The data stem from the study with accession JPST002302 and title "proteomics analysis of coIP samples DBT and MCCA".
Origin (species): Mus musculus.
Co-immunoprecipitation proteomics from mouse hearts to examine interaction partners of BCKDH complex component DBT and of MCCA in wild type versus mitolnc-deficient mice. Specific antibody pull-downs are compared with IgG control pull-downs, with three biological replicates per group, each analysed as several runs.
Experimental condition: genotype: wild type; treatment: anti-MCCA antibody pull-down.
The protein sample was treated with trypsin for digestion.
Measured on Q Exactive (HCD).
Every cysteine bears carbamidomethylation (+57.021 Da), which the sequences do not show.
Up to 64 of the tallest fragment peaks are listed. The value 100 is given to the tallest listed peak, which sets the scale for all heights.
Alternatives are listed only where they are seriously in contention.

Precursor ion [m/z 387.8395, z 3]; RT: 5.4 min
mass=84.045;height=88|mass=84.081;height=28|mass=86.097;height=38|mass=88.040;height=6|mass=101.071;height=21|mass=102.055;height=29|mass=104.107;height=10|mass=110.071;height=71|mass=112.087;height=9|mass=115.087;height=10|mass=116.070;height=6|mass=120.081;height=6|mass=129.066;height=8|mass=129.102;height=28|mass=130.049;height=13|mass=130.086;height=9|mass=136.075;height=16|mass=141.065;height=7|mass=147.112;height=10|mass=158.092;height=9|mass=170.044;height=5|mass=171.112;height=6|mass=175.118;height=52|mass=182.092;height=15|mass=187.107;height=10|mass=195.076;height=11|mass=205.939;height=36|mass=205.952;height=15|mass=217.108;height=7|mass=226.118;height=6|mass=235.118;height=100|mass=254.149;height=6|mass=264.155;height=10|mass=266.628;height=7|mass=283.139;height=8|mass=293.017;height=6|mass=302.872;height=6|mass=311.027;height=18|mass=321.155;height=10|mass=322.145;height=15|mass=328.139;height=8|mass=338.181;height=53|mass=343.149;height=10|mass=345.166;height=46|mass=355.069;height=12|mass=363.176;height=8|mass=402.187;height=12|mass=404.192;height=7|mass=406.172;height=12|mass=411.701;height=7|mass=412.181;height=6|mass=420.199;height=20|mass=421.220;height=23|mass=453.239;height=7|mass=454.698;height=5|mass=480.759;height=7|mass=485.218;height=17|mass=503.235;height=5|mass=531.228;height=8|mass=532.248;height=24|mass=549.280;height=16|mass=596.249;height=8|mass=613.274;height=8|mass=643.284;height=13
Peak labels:
  175.12 y1 +R
  338.18 y2 +Y
  485.22 y3 +M(+15.99)
  613.27 y4 +Q
  235.12 b2 +HP
  363.18 b3 +Q
  182.09 b3(2+)
  420.20 b4 +G
  158.09 y1-17
  321.16 y2-17
  421.22 y3-64
  549.28 y4-64
  596.25 y4-17
  217.11 b2-18
  345.17 b3-18
  402.19 b4-18
  531.23 b5-18
  226.12 PQ internal
  283.14 PQG internal
  412.18 PQGE internal
  84.05 Imm-E-18
  101.07 Imm-Q
  102.06 Imm-E
  110.07 Imm-H
  112.09 Imm-R-17
  136.08 Imm-Y
Candidates:
  HPQGEQM(+15.99)YR | confident
Precursor mass error: -5.7 ppm
Matched intensity: 60%
Cleavages seen: 7 of 8
Organism: Mus musculus
Order taken from the database: H1-P2